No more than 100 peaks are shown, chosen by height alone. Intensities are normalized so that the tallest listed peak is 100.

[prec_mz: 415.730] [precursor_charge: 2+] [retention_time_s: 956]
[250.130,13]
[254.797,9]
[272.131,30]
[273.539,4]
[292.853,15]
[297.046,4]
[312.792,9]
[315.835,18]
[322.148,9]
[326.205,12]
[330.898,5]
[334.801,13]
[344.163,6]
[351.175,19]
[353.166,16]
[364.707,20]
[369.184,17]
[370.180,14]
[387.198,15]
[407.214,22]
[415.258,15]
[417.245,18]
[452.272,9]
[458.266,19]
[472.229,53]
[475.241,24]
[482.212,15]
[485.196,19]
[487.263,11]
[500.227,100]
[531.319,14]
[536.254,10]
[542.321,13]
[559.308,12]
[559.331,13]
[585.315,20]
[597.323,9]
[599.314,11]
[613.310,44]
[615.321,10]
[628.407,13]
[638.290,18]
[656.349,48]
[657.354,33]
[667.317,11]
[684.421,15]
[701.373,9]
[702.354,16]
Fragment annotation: y5 = 559.33, b2 +RD = 272.13, b3 +P = 369.18, b4 +M = 500.23, b5 +L = 613.31, y6-H2O = 656.35, b3-H2O = 351.18, b4-H2O = 482.21, b6-NH3 = 667.32, a4 = 472.23, a5 = 585.32, parent-NH3^2+ = 407.21, y6-H2O isotope = 657.35
Possible peptides:
1) RDPMLAK (prob. 80%)
Observed mass: 829.445 Da

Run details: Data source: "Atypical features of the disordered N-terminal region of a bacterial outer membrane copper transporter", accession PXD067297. Biological source: Caulobacter vibrioides NA1000. The sample: strain: NA1000; medium: PYE. Peptides were produced with trypsin as the protease. Spectra were acquired on timsTOF Pro.